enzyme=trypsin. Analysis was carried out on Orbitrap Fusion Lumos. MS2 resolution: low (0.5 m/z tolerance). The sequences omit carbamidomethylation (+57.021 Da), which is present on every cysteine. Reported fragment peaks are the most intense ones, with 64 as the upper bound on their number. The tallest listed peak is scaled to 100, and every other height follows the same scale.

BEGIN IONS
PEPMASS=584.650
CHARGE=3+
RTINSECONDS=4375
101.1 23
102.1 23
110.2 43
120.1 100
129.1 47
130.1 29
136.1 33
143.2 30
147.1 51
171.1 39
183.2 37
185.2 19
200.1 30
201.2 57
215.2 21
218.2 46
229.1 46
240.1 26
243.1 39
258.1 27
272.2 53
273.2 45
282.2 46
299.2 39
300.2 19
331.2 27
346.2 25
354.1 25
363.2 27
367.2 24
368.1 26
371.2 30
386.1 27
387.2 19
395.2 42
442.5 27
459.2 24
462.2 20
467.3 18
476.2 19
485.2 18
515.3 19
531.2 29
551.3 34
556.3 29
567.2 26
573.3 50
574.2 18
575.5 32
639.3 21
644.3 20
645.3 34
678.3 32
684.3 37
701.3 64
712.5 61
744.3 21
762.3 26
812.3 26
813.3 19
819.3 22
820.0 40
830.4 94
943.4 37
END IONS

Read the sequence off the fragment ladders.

Precursor m/z 584.650 at 3+ works out to 1750.928 Da neutral mass.

y series, C-terminal residue first, counted from water plus a proton (19.018):
y1 147.1: +128.1 = K/Q
y2 218.2: +71.1 = A
y3 331.2: +113.0 = L/I
y4 459.2: +128.0 = K/Q
y5 573.3: +114.1 = N
y6 701.3: +128.0 = K/Q
y7 830.4: +129.1 = E
y8 943.4: +113.0 = L/I
Delta mass, final y ion to intact peptide (MH+): 808.5 = residues left unassigned

In the b series, reading runs from the N-terminus and begins at a proton (1.007):
b2 171.1: +170.1 = perhaps A + V, or G + L/I (order unknown)
b3 299.2: +128.1 = K/Q
b4 462.2: +163.0 = Y

Across the two ladders, b 462.2 to the complement of y 943.4: 347.3 = residues left unassigned

Together the steps give [gap 170.1](K/Q)Y[gap 347.3]LE(K/Q)N(K/Q)LA(K/Q), with each open stretch written as its mass. Leu and Ile weigh the same, so both are written L.

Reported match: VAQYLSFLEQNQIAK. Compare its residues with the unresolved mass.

170.1 = VA (calculated 170.106)
347.3 = LSF (calculated 347.185)
Whole peptide: calculated 1750.925 Da, measured 1750.928.

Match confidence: 0.99
Peak annotations:
m/z 147.1: y1
m/z 218.2: y2
m/z 331.2: y3
m/z 459.2: y4
m/z 573.3: y5
m/z 701.3: y6
m/z 830.4: y7
m/z 943.4: y8
m/z 171.1: b2
m/z 299.2: b3
m/z 462.2: b4
m/z 200.1: y2-H2O
m/z 556.3: y5-NH3
m/z 644.3: b6-H2O
m/z 143.2: a2
m/z 120.1: F immonium
m/z 136.1: Y immonium
m/z 574.2: y5 isotope